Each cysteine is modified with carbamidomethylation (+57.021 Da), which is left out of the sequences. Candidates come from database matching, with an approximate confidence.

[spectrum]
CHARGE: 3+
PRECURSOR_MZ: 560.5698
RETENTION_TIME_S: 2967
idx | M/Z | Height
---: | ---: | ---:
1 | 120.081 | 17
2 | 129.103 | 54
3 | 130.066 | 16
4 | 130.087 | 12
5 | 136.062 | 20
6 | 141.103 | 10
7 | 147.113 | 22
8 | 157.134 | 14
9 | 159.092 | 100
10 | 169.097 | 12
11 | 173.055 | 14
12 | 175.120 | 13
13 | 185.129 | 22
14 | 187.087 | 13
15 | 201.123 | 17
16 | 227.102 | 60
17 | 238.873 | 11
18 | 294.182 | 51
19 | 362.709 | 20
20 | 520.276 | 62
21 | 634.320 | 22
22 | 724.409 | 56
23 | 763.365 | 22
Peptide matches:
  DGGNNDTGWENPEFK 0.90
Mods: none; Monoisotopic mass: 1678.6859 Da; Mass error: +1.0 ppm; Bond coverage: 6 of 14; Taxon: Bacillus subtilis
Explained peaks: immonium F at 120.081, y1-H2O at 129.103, y1-NH3 at 130.087, y1 at 147.113, immonium W at 159.092, b2 at 173.055, PE internal at 227.102, y2 at 294.182, y4 at 520.276, y5 at 634.320, y6 at 763.365

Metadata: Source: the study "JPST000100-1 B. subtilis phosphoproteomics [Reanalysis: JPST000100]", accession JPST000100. Source species: Bacillus subtilis. Proteins were proteolysed with trypsin. Measurements were performed with TripleTOF 5600 as the instrument.